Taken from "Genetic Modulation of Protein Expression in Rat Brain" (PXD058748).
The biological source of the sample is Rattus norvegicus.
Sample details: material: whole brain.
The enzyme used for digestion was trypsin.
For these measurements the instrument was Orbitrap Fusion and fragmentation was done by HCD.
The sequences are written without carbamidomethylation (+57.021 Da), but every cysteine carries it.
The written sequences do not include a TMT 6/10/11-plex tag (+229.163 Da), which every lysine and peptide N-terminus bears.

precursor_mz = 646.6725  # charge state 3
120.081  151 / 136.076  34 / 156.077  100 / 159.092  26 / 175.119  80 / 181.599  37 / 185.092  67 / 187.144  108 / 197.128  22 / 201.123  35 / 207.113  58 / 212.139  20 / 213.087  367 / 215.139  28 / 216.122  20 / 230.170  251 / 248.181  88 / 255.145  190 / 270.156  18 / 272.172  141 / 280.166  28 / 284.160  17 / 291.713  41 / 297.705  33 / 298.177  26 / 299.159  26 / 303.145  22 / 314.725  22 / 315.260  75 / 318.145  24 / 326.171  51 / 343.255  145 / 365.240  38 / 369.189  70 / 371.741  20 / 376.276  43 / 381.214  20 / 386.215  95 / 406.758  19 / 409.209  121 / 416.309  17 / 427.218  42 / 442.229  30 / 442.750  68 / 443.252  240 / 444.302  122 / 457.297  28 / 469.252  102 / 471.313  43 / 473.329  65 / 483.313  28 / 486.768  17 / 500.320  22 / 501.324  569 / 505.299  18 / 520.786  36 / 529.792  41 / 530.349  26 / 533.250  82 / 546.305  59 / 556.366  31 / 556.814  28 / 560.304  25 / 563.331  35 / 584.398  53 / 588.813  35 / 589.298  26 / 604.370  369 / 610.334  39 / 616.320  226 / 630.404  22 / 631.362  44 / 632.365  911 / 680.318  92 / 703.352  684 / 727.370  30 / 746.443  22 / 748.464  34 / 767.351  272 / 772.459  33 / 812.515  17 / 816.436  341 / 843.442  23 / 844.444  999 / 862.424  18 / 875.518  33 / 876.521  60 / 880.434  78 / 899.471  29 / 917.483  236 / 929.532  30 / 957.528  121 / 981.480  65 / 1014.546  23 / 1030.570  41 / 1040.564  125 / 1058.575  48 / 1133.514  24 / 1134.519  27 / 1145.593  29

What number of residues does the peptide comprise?
15 residues in total.

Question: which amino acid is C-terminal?
R, arginine.

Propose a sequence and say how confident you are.
LTGMPDLTLSFM(ox)NPR (secure)

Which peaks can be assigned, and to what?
{"b6": 844.44, "b4": 632.37, "y6-CH4SO": 703.35, "b3": 501.32, "a4": 604.37, "internal-PD": 213.09, "y7-CH4SO": 816.44, "y6": 767.35, "cleaved tag": 230.17, "internal-DLTL": 443.25, "y8-CH4SO": 917.48, "y5-CH4SO": 616.32, "y2-NH3": 255.15, "F immonium": 120.08, "b1": 343.26, "y2": 272.17, "b8-H2O": 1040.56, "b2": 444.30, "b7": 957.53, "internal-LT-CO": 187.14, "y4-CH4SO": 469.25, "y3": 386.22, "y5": 680.32, "y4": 533.25, "y1": 175.12, "y7": 880.43, "a1": 315.26, "y3-NH3": 369.19, "internal-PD-CO": 185.09, "y8": 981.48, "a3": 473.33, "internal-PDL": 326.17, "b8": 1058.58, "internal-PDLT": 427.22, "y9-CH4SO": 1030.57, "internal-LS": 201.12, "a7": 929.53, "y10-CH4SO": 1145.59, "internal-LT": 215.14, "b3-H2O": 483.31, "internal-LT-H2O": 197.13, "y7-H2O": 862.42, "a2": 416.31}

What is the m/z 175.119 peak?
Peak m/z 175.119 -> y1: the last residue (R), charge 1+.

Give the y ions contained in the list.
y1, y2, y3, y4, y5, y6, y7 and y8.

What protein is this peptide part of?
AP-3 complex subunit mu-2 (Ap3m2, P53678), residues 212 to 226.

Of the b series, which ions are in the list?
b1, b2, b3, b4, b6, b7 and b8.